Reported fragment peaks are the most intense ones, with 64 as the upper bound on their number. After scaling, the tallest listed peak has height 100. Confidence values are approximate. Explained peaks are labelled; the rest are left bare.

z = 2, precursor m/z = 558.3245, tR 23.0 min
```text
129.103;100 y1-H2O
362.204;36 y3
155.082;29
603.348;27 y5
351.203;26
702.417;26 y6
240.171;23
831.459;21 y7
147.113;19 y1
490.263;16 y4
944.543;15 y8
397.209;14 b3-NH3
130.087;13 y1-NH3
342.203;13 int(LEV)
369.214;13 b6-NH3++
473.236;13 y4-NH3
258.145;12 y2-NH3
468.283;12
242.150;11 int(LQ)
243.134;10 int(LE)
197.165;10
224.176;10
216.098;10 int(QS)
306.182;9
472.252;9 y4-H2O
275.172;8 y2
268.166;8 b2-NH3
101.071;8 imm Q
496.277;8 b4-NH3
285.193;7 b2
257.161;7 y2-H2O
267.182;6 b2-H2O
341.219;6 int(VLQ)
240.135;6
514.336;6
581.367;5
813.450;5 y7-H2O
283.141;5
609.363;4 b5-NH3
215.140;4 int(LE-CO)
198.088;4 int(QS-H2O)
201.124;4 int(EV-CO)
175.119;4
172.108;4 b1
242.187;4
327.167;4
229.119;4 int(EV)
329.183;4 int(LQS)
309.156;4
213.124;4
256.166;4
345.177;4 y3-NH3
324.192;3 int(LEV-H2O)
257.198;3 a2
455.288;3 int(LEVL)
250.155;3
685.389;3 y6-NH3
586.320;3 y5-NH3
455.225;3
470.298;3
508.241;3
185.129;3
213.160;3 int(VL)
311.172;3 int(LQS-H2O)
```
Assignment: (+43.01)-KLEVLQSQK - 99%
Mods: carbamylation on the N-terminus | Calculated mass: 1114.6346 Da | Intensity explained: 74% | Bond coverage: 8 of 8 | Protein match: Tyrosine-protein phosphatase non-receptor type 6 (PTPN6, P29350) | Residues: 522-530 | Measured neutral mass: 1114.634 Da

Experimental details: The sample comes from Homo sapiens. Sample conditions: clinical group: histologically normal; time: adult; material: CD4+ T cells; extract: basic reversed-phase peptide fractionation; method: basic reversed-phase fractionation, LTQ Orbitrap Velos; fraction: 03. Peptides were generated by digestion with trypsin. Dissociation method: HCD.